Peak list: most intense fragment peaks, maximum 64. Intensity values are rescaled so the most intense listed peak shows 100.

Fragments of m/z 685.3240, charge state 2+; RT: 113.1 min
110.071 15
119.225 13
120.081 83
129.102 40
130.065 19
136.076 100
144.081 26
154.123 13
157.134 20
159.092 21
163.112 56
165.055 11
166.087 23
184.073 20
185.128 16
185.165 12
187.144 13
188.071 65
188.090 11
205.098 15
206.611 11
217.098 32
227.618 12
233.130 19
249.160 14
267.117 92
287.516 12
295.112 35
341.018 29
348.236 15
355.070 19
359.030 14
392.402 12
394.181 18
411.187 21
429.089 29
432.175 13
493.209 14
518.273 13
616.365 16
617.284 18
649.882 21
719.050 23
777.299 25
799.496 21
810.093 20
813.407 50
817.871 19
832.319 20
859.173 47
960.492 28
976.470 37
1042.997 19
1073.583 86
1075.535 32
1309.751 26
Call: MYVYPVHWQF (confidence 0.99)
Molecular formula: C69H88N14O14S | Calculated monoisotopic mass: 1368.6325 Da | Error: +0.7 ppm | Share of listed intensity explained: 34% | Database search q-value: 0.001 | Organism: Homo sapiens | Neutral mass: 1368.633 Da
Peak identities: 136.076 imm. Y; 267.117 a2; 120.081 imm. F; 813.407 y6; 976.470 y7; 295.112 b2; 1075.535 y8; 166.087 y1; 159.092 imm. W; 394.181 b3; 617.284 y4; 110.071 imm. H

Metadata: Organism of origin: Homo sapiens. Experimental condition: material: primary tumor tissue (colon); clinical group: colorectal adenocarcinoma; extract: HLA class I peptides (W6/32 immunoprecipitation). The spectra come from peptides that were not subjected to protease digestion. Spectrometer: Orbitrap Ascend.